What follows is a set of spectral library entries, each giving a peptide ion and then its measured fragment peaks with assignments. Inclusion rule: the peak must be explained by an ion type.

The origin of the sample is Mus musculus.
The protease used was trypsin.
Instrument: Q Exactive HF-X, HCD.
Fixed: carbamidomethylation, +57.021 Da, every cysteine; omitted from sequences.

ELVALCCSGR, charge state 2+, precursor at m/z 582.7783
1. (102.055 121) a1
2. (133.043 156) imm(C(cam))
3. (158.092 101) y1-NH3
4. (175.119 642) y1
5. (215.139 612) a2
6. (225.124 153) b2-H2O
7. (243.134 605) b2
8. (319.173 61) y3
9. (320.122 71) y5^2
10. (324.195 299) b3-H2O
11. (342.205 126) b3
12. (376.661 114) y6^2
13. (395.231 160) b4-H2O
14. (413.241 68) b4
15. (479.203 215) y4
16. (639.232 700) y5
17. (752.318 622) y6
18. (823.355 999) y7
19. (922.424 337) y8
Confidence in the match: high

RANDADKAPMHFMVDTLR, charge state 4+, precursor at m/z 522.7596
1. (104.053 999) imm(M)
2. (110.072 519) imm(H)
3. (120.081 180) imm(F)
4. (175.120 240) y1
5. (389.252 75) y3
6. (403.192 66) b11^3
7. (412.704 42) b8-H2O^2
8. (421.710 35) b8^2
9. (441.226 67) y7^2
10. (457.214 112) b4
11. (504.280 63) y4
12. (509.761 65) y8^2
13. (528.257 33) b5
14. (535.757 99) b10^2
15. (603.348 115) y5
16. (604.278 111) b11^2
17. (623.806 70) y10^2
18. (643.279 90) b6
19. (659.329 44) y11^2
20. (717.368 36) y6-NH3
21. (734.389 136) y6
22. (881.449 80) y7
Confidence in the match: high

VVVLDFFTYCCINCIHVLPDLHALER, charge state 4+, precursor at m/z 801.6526
1. (102.056 185) imm(E)
2. (110.072 291) imm(H)
3. (120.081 776) imm(F)
4. (133.043 105) imm(C(cam))
5. (136.076 396) imm(Y)
6. (157.134 332) internal AL-CO
7. (171.149 711) a2
8. (185.129 195) internal AL
9. (185.166 234) internal VL-CO
10. (199.144 999) b2
11. (213.160 204) internal VL
12. (267.150 111) internal FF-CO
13. (295.143 94) internal FF
14. (298.214 603) b3
15. (328.187 297) internal VLD
16. (369.718 170) y6^2
17. (376.188 99) internal LDF
18. (471.256 381) y4-NH3
19. (475.254 105) internal VLDF
20. (488.287 138) y4
21. (641.356 171) y11-H2O^2
22. (707.350 190) y17^3
23. (738.425 149) y6
24. (786.919 96) y13^2
25. (787.419 106) y13^2 M+1
26. (843.935 250) y14^2
27. (900.470 172) y15^2
28. (950.504 525) y8
29. (980.506 482) y16^2
30. (1060.512 525) y17^2
31. (1063.577 301) y9
32. (1142.047 426) y18^2
33. (1192.565 322) y19^2
34. (1266.096 121) y20^2
35. (1299.714 135) y11
Confidence in the match: high